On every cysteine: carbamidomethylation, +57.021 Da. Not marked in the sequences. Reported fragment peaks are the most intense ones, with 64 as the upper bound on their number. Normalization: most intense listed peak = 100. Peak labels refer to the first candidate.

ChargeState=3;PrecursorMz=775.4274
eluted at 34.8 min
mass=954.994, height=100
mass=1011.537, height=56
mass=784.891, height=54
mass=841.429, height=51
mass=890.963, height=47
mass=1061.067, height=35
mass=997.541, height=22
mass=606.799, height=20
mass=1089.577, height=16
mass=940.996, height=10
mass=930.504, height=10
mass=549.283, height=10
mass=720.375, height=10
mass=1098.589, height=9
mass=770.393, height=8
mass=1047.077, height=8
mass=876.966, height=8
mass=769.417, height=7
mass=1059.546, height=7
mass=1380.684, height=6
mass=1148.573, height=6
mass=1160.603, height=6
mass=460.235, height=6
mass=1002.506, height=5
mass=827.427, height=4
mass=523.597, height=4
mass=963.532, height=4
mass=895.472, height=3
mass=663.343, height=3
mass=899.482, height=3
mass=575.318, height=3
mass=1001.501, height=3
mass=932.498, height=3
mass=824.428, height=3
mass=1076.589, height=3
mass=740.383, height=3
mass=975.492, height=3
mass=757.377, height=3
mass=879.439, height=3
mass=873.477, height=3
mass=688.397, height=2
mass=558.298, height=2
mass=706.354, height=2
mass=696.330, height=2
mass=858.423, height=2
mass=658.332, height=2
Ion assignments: {"b9++": 549.283, "b10++": 606.799, "b11++": 663.343, "b12++": 720.375, "parent-H2O+++": 769.417, "b13++": 784.891, "b14++": 841.429, "b15++": 890.963, "b16++": 954.994, "b17++": 1011.537, "b18++": 1061.067, "b19++": 1089.577}
Sequence: AREVLQREDDLNEIVQLVGK
P(correct): 99%
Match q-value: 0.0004

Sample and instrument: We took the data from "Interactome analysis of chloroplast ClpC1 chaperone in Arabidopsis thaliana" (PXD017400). The sample material stems from Arabidopsis thaliana. Experimental condition: material: rosette leaf, StrepTactin affinity eluate. The enzyme used for digestion was trypsin. The data come from Q Exactive.